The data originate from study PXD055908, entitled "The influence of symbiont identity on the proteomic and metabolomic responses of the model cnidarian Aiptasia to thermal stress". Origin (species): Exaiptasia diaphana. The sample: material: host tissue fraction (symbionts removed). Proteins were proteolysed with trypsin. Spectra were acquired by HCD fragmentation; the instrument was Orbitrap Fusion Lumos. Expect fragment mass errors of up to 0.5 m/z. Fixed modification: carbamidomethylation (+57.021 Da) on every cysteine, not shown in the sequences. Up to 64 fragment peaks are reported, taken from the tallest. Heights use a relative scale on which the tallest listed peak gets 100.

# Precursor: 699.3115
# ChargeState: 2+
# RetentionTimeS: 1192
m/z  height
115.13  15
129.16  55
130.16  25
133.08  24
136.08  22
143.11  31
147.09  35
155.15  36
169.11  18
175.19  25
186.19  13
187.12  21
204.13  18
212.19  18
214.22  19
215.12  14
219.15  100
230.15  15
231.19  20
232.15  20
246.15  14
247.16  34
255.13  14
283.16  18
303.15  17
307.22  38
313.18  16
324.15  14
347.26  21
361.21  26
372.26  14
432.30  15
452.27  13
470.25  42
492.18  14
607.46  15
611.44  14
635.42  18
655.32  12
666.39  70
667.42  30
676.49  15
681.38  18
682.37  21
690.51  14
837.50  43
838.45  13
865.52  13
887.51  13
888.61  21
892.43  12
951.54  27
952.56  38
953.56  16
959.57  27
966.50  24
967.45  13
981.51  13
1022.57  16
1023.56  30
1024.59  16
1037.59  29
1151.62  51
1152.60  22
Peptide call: M(ox)VNAEGNPVYCK (0.99)
Mods: oxidation on M1
Formula: C58H92N16O20S2
Error: -2.2 ppm
Explained intensity: 45%
Cleavages seen: 8 of 11
Order not fixed by the main ion series: M1-V2, G6-N7, P8-V9
Annotation:
a2: 219.15
y5: 666.39
y1-H2O: 129.16
y10: 1151.62
y7: 837.50
y3: 470.25
y2: 307.22
y1: 147.09
b2: 247.16
y5 13C: 667.42
y9: 1037.59
b3: 361.21
y8: 966.50
y10 13C: 1152.60
immonium Y: 136.08
b4: 432.30
parent-H2O^2: 690.51
y3-H2O: 452.27
y8 13C: 967.45
y7 13C: 838.45